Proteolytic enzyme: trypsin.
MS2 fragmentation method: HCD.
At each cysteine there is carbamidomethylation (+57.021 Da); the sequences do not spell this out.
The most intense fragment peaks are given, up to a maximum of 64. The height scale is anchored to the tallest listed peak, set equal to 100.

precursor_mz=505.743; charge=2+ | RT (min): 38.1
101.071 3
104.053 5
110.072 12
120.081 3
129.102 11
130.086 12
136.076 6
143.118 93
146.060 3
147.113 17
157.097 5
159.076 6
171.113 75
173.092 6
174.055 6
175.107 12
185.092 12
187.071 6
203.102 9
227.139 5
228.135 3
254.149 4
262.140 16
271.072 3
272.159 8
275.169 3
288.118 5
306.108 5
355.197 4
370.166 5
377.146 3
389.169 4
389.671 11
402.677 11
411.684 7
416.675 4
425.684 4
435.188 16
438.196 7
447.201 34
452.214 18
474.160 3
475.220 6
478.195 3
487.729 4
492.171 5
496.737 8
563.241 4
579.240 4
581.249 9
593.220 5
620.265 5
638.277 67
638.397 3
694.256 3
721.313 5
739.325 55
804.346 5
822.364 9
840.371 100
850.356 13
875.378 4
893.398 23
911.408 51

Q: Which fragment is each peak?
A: 147.11 is y1+ +K | 262.14 is y2+ +D | 452.21 is y3+ +W(kyn) | 638.28 is y5+ +GE | 739.33 is y6+ +T | 370.17 is y6++ | 840.37 is y7+ +T | 911.41 is y8+ +A | 171.11 is b2+ +VA | 272.16 is b3+ +T | 129.10 is y1-H2O+ | 130.09 is y1-NH3+ | 435.19 is y3-NH3+ | 563.24 is y4-H2O+ | 620.27 is y5-H2O+ | 721.31 is y6-H2O+ | 822.36 is y7-H2O+ | 411.68 is y7-H2O++ | 893.40 is y8-H2O+ | 447.20 is y8-H2O++ | 254.15 is b3-H2O+ | 355.20 is b4-H2O+ | 143.12 is a2+ | 496.74 is precursor-H2O++ | 159.08 is internal TG | 173.09 is internal AT | 175.11 is internal TT-CO | 185.09 is internal TT-H2O | 187.07 is internal GE | 203.10 is internal TT | 288.12 is internal TGE | 306.11 is internal W(kyn)D | 377.15 is internal GEW(kyn) | 389.17 is internal TTGE | 478.20 is internal TGEW(kyn) | 492.17 is internal GEW(kyn)D

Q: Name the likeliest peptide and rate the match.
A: VATTGEW(kyn)DK
Conf.: fairly high, 90%
Next best: n/a

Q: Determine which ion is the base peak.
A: The peak at m/z 840.371 is assigned to y7+, which represents the last 7 residues (TTGEWDK), charge 1+.

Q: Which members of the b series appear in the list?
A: b2 and b3.